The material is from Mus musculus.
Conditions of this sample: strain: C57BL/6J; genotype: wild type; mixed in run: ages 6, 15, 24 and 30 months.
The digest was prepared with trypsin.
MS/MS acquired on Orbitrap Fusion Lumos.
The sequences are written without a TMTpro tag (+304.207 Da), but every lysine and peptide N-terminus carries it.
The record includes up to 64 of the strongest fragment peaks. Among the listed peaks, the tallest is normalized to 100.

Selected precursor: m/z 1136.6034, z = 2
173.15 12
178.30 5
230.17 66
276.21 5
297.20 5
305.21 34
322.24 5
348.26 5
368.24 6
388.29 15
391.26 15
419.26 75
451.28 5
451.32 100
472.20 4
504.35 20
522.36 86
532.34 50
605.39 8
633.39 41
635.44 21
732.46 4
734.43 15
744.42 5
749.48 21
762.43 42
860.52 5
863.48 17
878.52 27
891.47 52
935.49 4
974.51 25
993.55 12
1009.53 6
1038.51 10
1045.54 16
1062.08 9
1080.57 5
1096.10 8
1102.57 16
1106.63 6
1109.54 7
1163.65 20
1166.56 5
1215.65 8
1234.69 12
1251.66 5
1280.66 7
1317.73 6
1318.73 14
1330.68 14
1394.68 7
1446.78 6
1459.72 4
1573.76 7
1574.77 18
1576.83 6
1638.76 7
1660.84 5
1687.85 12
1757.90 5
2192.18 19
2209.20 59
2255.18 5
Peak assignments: [(451.32, "y1"), (522.36, "y2"), (635.44, "y3"), (749.48, "y4"), (878.52, "y5"), (993.55, "y6"), (1106.63, "y7"), (1163.65, "y8"), (1234.69, "y9"), (419.26, "b1"), (532.34, "b2"), (633.39, "b3"), (762.43, "b4"), (891.47, "b5"), (1038.51, "b6"), (1109.54, "b7"), (1166.56, "b8"), (1394.68, "b10"), (732.46, "y4-NH3"), (860.52, "y5-H2O"), (1317.73, "y10-CH4SO"), (1446.78, "y11-CH4SO"), (744.42, "b4-H2O"), (974.51, "b6-CH4SO"), (1045.54, "b7-CH4SO"), (1102.57, "b8-CH4SO"), (1215.65, "b9-CH4SO"), (1330.68, "b10-CH4SO"), (1459.72, "b11-CH4SO"), (1573.76, "b12-CH4SO"), (391.26, "a1"), (504.35, "a2"), (605.39, "a3"), (734.43, "a4"), (863.48, "a5"), (472.20, "int. LDEN"), (305.21, "tag ion")]
First choice: NLTEEM(ox)AGLDENIAK
Estimated confidence: very strong, 99%
Formula: C84[13C]14H164N20[15N]4O34S
Share of listed intensity explained: 72%
Bonds covered: 14 of 14
Observed mass: 2271.192 Da
Order taken from the database: none